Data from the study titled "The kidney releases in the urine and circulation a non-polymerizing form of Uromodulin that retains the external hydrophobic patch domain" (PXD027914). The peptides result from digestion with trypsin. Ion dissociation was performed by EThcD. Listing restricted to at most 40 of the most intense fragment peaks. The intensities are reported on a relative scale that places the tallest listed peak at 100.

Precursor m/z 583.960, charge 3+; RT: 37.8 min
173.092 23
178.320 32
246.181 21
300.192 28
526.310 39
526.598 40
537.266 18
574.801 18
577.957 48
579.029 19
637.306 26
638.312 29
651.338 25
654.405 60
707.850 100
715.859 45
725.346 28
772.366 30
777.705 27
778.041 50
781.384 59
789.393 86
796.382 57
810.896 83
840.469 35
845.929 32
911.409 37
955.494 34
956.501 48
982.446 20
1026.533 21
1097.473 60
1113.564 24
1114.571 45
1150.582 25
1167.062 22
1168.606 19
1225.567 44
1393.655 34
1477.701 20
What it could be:
- ATFEATSADADKAPQVK (confidence 0.99)
Elemental formula: C75H120N20O28; Explained intensity: 79%; Residues the ladder does not order: A1-T2, A13-P14
Identified fragments:
- 173.092: b2
- 246.181: y2
- 526.310: z5
- 526.598: y15 3+
- 537.266: c5
- 577.957: precursor-H2O 3+
- 637.306: c6-H
- 638.312: c6
- 651.338: y13 2+
- 654.405: z6
- 707.850: z14 2+
- 715.859: y14 2+
- 725.346: c7
- 781.384: z15 2+
- 789.393: y15 2+
- 796.382: c8
- 810.896: c16 2+
- 840.469: z8
- 911.409: c9
- 955.494: z9
- 956.501: z9+H
- 982.446: c10
- 1026.533: z10
- 1097.473: c11
- 1113.564: z11
- 1114.571: z11+H
- 1225.567: c12
- 1393.655: c14